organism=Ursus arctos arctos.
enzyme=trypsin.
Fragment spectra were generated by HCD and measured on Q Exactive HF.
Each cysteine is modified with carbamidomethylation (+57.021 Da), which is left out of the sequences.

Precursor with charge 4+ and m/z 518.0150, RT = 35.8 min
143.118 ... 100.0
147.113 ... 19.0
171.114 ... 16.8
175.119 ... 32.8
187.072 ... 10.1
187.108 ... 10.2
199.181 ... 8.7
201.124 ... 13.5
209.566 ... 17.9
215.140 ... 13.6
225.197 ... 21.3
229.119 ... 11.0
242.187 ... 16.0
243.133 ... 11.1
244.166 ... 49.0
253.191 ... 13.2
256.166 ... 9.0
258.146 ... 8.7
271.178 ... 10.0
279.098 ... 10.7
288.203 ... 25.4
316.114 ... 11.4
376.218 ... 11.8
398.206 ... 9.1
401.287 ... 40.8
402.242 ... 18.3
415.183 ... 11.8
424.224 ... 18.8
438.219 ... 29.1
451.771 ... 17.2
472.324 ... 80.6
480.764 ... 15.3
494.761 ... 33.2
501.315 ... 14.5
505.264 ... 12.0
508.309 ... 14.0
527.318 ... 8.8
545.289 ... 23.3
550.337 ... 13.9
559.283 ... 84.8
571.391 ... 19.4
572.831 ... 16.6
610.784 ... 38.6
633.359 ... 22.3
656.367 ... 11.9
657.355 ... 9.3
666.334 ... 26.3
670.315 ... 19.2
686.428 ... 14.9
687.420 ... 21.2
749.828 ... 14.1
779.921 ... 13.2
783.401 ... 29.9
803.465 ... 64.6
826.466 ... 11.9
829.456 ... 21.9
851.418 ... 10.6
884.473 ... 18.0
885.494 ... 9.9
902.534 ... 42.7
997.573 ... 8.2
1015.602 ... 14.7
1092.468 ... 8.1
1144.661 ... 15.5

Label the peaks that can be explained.
175.119: y1 +R, 288.203: y2 +I, 401.287: y3 +L, 472.324: y4 +A, 571.391: y5 +V, 398.206: b7 2+, 610.784: b10 2+ +FYD, 749.828: b12 2+ +YD, 271.178: y2-NH3

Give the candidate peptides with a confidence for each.
KTEGIHEFYDYDVALIR [0.99]